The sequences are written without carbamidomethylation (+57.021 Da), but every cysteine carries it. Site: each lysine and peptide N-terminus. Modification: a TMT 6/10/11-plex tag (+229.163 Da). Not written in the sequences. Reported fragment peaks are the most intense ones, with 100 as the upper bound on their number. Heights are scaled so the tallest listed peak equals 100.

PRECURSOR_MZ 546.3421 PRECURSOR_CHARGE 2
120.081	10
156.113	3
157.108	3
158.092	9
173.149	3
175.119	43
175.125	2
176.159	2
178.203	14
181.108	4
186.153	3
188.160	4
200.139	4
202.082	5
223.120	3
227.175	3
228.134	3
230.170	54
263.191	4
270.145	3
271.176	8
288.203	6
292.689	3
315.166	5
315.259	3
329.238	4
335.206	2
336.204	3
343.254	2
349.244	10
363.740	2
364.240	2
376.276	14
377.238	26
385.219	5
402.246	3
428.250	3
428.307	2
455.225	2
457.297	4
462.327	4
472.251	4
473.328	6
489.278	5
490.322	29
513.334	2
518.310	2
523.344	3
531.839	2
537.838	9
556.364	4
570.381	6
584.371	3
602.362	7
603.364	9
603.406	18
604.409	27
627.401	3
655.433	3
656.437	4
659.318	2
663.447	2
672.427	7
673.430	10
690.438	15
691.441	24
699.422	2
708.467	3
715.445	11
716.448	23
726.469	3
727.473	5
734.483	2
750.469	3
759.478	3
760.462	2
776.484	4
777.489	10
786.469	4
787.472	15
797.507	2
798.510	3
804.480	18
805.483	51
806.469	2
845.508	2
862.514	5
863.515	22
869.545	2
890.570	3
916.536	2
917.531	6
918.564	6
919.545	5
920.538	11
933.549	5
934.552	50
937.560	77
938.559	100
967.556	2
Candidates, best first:
  FLLSNIR: 99%
PTMs: only the fixed ones; Precursor mass error: -0.5 ppm; Intensity explained: 32%; Bond coverage: 6 of 6
Matched peaks: imm F at 120.08 | y1-H2O at 157.11 | y1-NH3 at 158.09 | y1 at 175.12 | tag ion at 230.17 | y2-NH3 at 271.18 | y2 at 288.20 | int. LSN at 315.17 | a1 at 349.24 | b1 at 377.24 | y3-NH3 at 385.22 | y3 at 402.25 | int. LLSN at 428.25 | a2 at 462.33 | y4-NH3 at 472.25 | y4 at 489.28 | b2 at 490.32 | y5 at 602.36 | b3 at 603.41 | b4-H2O at 672.43 | b4 at 690.44 | y6 at 715.45 | a5 at 776.48 | b5-H2O at 786.47 | b5 at 804.48

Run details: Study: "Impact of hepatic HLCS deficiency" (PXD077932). Species: Mus musculus. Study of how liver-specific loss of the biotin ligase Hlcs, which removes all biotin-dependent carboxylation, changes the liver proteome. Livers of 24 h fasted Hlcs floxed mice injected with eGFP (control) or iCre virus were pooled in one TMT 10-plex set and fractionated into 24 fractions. Sample details: run type: fraction series; material: liver; genotype: Hlcs floxed; time: 24 h fasted; tmt mix: eGFP-injected control and iCre-injected Hlcs liver knockout; fraction: 24. The enzyme used for digestion was trypsin. Setup: Orbitrap Fusion Lumos, HCD.